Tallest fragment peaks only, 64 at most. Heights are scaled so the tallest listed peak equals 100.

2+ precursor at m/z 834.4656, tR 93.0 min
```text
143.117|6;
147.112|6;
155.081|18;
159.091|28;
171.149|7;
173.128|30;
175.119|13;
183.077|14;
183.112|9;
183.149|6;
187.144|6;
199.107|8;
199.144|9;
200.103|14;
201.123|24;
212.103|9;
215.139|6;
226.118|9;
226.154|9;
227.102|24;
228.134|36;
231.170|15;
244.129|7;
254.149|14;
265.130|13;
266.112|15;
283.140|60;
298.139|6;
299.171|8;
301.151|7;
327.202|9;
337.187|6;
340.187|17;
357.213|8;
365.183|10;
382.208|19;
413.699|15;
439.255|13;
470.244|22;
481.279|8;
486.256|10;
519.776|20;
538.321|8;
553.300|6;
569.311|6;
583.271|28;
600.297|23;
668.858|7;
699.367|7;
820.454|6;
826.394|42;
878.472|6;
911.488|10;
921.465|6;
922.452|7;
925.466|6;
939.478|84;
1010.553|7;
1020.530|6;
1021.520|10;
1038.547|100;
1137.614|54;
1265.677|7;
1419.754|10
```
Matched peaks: 231.17 = y2, 244.13 = b2, 357.21 = b3, 486.26 = b4, 600.30 = b5, 826.39 = b7, 413.70 = b7²⁺, 939.48 = b8, 470.24 = b8²⁺, 1038.55 = b9, 519.78 = b9²⁺, 1137.61 = b10, 569.31 = b10²⁺, 1265.68 = b11, 668.86 = b12²⁺, 226.12 = b2-H2O, 227.10 = b2-NH3, 340.19 = b3-NH3, 583.27 = b5-NH3, 921.47 = b8-H2O, 922.45 = b8-NH3, 1020.53 = b9-H2O, 1021.52 = b9-NH3, 1419.75 = b13-H2O, 911.49 = a8, 1010.55 = a9, 171.15 = VV-CO internal, 173.13 = TV-CO internal, 183.11 = TV-H2O internal, 199.14 = VV internal, 200.10 = QA internal, 201.12 = TV internal, 212.10 = NP internal, 228.13 = VQ internal, 283.14 = QAT-H2O internal, 299.17 = VQA internal, 301.15 = QAT internal, 327.20 = VVQ internal, 439.26 = PEIV internal, 538.32 = PEIVV internal
Potential peptides:
1. KDIENPEIVVQATVL (prob. 0.99)
Modified residues: none
Theoretical neutral mass: 1666.9142 Da
Backbone bonds with an ion: 11 of 14
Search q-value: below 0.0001
Protein match: Pyridoxal kinase (PDXK, A0A9L0T5A6)
Protein positions: 377-391
Taxon: Equus caballus
Order not shown by the fragments: K1-D2, P6-E7, V14-L15

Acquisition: The sample is from Equus caballus. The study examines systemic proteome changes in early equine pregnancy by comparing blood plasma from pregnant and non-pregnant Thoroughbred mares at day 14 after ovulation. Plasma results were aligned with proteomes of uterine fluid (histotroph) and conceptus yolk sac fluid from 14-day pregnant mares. Proteolysis: trypsin. Fragmentation | HCD.